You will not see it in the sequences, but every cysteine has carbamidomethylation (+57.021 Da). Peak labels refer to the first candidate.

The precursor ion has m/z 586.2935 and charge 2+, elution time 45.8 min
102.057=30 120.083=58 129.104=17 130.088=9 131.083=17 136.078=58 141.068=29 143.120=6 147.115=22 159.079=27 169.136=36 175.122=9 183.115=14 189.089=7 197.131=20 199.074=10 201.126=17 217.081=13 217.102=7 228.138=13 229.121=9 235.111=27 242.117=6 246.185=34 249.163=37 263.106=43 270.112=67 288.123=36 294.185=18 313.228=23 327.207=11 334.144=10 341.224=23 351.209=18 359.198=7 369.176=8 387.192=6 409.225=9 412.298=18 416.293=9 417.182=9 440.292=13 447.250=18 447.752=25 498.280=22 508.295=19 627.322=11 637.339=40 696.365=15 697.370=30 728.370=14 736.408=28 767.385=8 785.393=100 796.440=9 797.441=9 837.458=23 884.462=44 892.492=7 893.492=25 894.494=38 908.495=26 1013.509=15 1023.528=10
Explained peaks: immonium E = 102.057, immonium F = 120.083, y1-H2O = 129.104, y1-NH3 = 130.088, a2 = 131.083, b2-H2O = 141.068, y1 = 147.115, b2 = 159.079, b3-H2O = 270.112, b3 = 288.123, y2 = 294.185, y3 = 351.209, a4 = 359.198, b4 = 387.192, y4 = 498.280, y5 = 627.322, y6 = 728.370, y7-H2O = 767.385, y7 = 785.393, y8 = 884.462, y9 = 1013.509
Top hit: ASEVGTEFGFK - 0.99
Precursor error: +14.3 ppm; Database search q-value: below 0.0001; Order not fixed by the main ion series: A1-S2
Another precursor seems to contribute: FDATVEVAYR [z=2] - y1 = 175.122, b2 = 263.106, b3 = 334.144, y3 = 409.225, y4 = 508.295, y5 = 637.339, y6 = 736.408, y7 = 837.458, y8 = 908.495, y9 = 1023.528

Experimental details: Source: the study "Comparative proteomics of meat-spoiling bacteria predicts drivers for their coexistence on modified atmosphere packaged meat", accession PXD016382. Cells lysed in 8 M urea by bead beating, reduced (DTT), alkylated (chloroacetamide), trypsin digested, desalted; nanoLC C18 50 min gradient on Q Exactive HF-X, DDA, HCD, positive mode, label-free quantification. Protease used: trypsin. Instrument = Q Exactive HF-X; fragmentation = HCD.